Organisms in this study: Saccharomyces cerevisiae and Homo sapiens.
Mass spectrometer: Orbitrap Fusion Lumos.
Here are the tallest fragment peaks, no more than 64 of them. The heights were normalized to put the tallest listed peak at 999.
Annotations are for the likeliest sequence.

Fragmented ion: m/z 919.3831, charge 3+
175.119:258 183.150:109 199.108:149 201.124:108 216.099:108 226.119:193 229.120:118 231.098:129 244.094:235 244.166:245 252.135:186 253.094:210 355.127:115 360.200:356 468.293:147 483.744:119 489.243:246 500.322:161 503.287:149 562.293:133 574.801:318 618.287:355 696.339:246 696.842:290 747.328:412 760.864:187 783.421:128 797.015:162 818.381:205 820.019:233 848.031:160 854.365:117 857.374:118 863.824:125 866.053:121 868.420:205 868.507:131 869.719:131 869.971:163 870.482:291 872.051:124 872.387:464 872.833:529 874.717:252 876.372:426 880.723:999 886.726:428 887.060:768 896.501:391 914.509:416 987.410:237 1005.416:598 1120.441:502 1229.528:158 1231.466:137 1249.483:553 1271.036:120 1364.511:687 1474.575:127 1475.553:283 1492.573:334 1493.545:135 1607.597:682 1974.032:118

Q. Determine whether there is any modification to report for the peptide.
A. Yes. Modification list: phosphorylation on S3.

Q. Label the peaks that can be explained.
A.
175.119	y1
360.200	y3
489.243	y4
618.287	y5
747.328	y6
876.372	y7
1005.416	y8
1120.441	y9
1249.483	y10
1364.511	y11
1492.573	y12
1607.597	y13
872.833	y14++
797.015	y19+++
201.124	b2
987.410	y8-H2O
1231.466	y10-H2O
1475.553	y12-NH3
863.824	y14-H2O++
1229.528	y20-H3PO4++
914.509	b8-H3PO4
886.726	p-H3PO4+++
216.099	int. DQ-CO
229.120	int. DL
244.094	int. DQ
253.094	int. HD
887.060	p-H3PO4+++ iso1

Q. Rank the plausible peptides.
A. VTS(ph)FRDLIHDQDEDEEEEEGQR
P(correct): 95%